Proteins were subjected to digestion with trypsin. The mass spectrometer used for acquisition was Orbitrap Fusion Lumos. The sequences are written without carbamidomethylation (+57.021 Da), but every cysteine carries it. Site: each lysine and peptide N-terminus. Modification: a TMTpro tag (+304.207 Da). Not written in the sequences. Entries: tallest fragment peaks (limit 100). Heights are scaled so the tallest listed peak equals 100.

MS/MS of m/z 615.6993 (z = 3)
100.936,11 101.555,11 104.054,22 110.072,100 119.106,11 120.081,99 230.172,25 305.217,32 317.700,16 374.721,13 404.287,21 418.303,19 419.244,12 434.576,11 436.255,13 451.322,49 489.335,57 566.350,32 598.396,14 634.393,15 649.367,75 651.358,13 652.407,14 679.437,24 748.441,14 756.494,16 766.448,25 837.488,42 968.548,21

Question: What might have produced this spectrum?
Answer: VFTNAMVVLDK [high]

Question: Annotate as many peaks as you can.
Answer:
m/z 451.322: y1
m/z 566.350: y2
m/z 679.437: y3
m/z 404.287: b1
m/z 652.407: b3
m/z 766.448: b4
m/z 837.488: b5
m/z 634.393: b3-H2O
m/z 748.441: b4-H2O
m/z 104.054: M immonium
m/z 120.081: F immonium
m/z 305.217: tag ion

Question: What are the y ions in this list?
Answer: y1, y2 and y3.